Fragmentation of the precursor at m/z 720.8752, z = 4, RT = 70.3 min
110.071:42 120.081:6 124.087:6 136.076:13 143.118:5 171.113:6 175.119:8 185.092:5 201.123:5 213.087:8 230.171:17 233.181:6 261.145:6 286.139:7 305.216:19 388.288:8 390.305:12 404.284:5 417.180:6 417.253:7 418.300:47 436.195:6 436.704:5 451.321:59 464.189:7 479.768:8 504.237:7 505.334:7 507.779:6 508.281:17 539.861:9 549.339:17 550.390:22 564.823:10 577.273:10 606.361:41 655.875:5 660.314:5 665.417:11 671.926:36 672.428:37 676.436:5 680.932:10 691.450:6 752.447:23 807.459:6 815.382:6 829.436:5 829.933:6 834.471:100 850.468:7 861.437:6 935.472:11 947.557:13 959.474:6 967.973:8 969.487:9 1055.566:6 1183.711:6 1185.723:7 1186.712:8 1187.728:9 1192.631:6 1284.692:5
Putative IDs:
1. (tmtpro)-IMGLDLPDGGHLTHGYM(ox)SDVK(tmtpro), probability 0.99
Elemental formula: C114[13C]14H204N28[15N]4O38S2
Monoisotopic mass: 2879.4807 Da
Matched intensity: 60%
Bond coverage: 10 of 20
Protein match: Serine hydroxymethyltransferase, mitochondrial (SHMT2, P34897)
Measured neutral mass: 2879.472 Da
Residues the ladder does not order: L4-D5, P7-D8, G9-M17
Fragment ions:
- imm(H), 110.071
- imm(Y), 136.076
- int(GL-CO), 143.118
- int(GL), 171.113
- int(PD-CO), 185.092
- int(PD), 213.087
- int(GLD), 286.139
- tag ion, 305.216
- a1, 390.305
- int(MGLD), 417.180
- b1, 418.300
- y1, 451.321
- int(PDGGH), 464.189
- b2, 549.339
- y2, 550.390
- int(PDGGHL), 577.273
- b3, 606.361
- y3, 665.417
- y4, 752.447
- y13-CH4SO^2+, 829.436
- y13-CH4SO^2+ isotope, 829.933
- b5, 834.471
- y13^2+, 861.437
- b6, 947.557
- y7-CH4SO, 1055.566
- y8-CH4SO, 1192.631

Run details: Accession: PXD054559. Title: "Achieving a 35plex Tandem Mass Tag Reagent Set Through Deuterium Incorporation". Organism(s): Homo sapiens. Recorded for this sample: material: cells. The proteins were cleaved with trypsin. Fragmentation | HCD.